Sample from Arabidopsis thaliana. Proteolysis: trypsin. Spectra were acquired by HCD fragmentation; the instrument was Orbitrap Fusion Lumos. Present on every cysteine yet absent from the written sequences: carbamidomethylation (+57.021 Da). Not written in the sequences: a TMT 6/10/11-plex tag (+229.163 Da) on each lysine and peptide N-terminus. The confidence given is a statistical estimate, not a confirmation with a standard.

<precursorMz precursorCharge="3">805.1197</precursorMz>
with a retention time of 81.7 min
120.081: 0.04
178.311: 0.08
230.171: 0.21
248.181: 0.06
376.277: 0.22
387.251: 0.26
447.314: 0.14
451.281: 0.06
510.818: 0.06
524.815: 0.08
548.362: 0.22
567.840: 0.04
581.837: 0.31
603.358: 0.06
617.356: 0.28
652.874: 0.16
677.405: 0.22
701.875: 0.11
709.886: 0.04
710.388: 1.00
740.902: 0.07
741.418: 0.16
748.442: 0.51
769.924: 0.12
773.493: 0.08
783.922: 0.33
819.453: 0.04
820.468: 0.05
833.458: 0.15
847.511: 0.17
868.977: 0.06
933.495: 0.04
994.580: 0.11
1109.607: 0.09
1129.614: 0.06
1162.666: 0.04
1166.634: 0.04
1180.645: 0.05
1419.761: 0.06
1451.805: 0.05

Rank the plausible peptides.
KADQFNAADFVAETAK
Chance of being right: 0.99

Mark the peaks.
imm(F) 120.08 | whole tag 230.17 | y1 376.28 | b3^2 387.25 | y2 447.31 | b4^2 451.28 | b5^2 524.82 | y3 548.36 | b6^2 581.84 | b7^2 617.36 | b8^2 652.87 | y4 677.41 | b9-NH3^2 701.88 | b9^2 710.39 | y5 748.44 | b3 773.49 | b10^2 783.92 | b11^2 833.46 | y6 847.51 | b12^2 868.98 | b13^2 933.50 | y7 994.58 | y8 1109.61 | b6 1162.67 | y9 1180.65 | b9 1419.76

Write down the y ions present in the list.
y1, y2, y3, y4, y5, y6, y7, y8 and y9.

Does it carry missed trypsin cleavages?
Uncut after K1; total 1.